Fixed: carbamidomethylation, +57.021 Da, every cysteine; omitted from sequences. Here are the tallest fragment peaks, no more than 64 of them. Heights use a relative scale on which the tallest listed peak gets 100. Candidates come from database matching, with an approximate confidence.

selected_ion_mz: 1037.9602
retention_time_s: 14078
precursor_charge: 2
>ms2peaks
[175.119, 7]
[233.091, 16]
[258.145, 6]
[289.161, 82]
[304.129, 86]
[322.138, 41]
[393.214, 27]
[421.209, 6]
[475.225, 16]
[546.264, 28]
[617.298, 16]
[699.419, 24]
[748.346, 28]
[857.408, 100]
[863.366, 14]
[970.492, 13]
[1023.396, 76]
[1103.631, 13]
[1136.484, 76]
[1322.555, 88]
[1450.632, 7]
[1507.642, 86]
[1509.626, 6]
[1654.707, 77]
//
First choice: YSAVFGQWLCDMAAADNR
How sure: secure
Could also be: none found
Precursor error: +1.0 ppm
Cleavages seen: 14 of 17
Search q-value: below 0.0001
Protein match: 1-deoxy-D-xylulose-5-phosphate synthase (dxs, Q88QG7)
Taxon: Pseudomonas putida
Residues whose order the peaks leave open: Y1-A3, A15-D16
Peak assignments: 175.119 y1; 289.161 y2; 475.225 y4; 546.264 y5; 617.298 y6; 748.346 y7; 863.366 y8; 1023.396 y9; 1136.484 y10; 1322.555 y11; 1450.632 y12; 1507.642 y13; 1654.707 y14; 322.138 b3; 421.209 b4; 233.091 b2-H2O; 304.129 b3-H2O; 393.214 a4; 258.145 int SAV

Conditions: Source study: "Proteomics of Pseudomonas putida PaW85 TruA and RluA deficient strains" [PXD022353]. Biological source: Pseudomonas putida KT2440. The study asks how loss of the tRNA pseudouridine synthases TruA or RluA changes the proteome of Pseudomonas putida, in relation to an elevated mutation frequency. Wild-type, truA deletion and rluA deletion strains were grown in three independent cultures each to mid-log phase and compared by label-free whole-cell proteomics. Recorded for this sample: strain: PaW85 (KT2440 isogenic); material: whole cells; genotype: wild type; medium: M9 glucose + casamino acids; time: mid-log phase. Protein digestion was performed with trypsin. Measured on LTQ Orbitrap XL.